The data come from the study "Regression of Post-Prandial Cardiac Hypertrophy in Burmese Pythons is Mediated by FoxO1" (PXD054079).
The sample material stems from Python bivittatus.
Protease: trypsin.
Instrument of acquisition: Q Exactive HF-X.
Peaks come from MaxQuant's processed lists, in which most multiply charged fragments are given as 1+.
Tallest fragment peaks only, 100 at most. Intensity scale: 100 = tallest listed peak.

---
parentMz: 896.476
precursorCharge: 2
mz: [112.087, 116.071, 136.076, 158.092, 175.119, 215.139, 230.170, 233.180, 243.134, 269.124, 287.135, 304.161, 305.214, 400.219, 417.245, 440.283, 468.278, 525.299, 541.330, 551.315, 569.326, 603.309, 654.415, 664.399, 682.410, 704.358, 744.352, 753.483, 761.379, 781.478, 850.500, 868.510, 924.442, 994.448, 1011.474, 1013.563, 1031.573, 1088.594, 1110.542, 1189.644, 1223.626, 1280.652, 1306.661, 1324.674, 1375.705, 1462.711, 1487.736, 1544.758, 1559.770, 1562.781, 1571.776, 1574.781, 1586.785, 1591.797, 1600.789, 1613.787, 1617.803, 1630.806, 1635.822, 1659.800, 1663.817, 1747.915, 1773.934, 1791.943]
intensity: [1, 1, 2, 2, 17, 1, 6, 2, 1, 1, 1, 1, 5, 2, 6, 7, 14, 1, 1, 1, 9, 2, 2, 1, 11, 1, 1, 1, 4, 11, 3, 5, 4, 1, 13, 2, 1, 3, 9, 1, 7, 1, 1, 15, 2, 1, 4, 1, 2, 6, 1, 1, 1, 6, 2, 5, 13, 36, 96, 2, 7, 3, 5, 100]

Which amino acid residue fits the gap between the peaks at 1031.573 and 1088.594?
A residue mass of 57.021, that of glycine (G), matches the observed gap of 57.021.

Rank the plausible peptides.
1. (tmtpro)-YTLVSYGTGELER	confident

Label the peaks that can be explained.
R-NH3 immonium: 112.09
Y immonium: 136.08
y1-NH3: 158.09
y1: 175.12
y2-NH3: 287.14
y2: 304.16
intact tag: 305.21
y3-NH3: 400.22
y3: 417.25
a1: 440.28
b1: 468.28
a2: 541.33
b2-H2O: 551.32
b2: 569.33
y5: 603.31
a3: 654.42
b3-H2O: 664.40
b3: 682.41
y6: 704.36
y7-NH3: 744.35
a4: 753.48
y7: 761.38
b4: 781.48
b5-H2O: 850.50
b5: 868.51
y8: 924.44
y9-NH3: 994.45
y9: 1011.47
b6-H2O: 1013.56
b6: 1031.57
b7: 1088.59
y10: 1110.54
b8: 1189.64
y11: 1223.63
y12-H2O: 1306.66
y12: 1324.67
b10: 1375.71
prec: 1791.94